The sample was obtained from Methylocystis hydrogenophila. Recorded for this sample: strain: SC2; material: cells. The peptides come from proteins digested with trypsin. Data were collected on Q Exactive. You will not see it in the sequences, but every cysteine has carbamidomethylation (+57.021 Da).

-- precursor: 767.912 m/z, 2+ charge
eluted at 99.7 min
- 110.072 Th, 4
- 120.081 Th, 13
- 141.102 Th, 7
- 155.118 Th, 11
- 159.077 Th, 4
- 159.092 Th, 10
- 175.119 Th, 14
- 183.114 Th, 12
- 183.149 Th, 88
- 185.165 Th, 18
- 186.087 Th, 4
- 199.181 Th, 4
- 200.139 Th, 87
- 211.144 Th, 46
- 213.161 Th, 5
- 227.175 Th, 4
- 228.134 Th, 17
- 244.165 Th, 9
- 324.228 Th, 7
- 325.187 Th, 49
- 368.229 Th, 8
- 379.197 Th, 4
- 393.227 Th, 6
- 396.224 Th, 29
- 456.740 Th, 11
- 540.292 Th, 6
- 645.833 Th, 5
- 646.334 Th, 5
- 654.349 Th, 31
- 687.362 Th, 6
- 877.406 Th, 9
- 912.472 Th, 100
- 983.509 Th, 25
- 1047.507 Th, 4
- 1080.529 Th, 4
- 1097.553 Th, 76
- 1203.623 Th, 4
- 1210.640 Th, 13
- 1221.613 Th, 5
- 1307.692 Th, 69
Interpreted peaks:
- 175.119: y1 +R
- 393.227: y3 +FA
- 540.292: y4 +F
- 687.362: y5 +F
- 912.472: y7 +PQ
- 456.740: y7++
- 983.509: y8 +A
- 1097.553: y9 +N
- 1210.640: y10 +I
- 1307.692: y11 +P
- 654.349: y11++
- 228.134: b2 +NI
- 325.187: b3 +P
- 1080.529: y9-NH3
- 645.833: y11-NH3++
- 200.139: a2
- 183.149: internal IP-CO
- 186.087: internal NA
- 211.144: internal IP
- 324.228: internal IPI
- 396.224: internal PINA
- 120.081: Imm-F
- 646.334: y11-NH3++ M+1
Ranked matches: {"NIPINAPQFFFAR": 0.60, "NIPLNAPQFFFAR": 0.35}
Observed mass: 1533.809 Da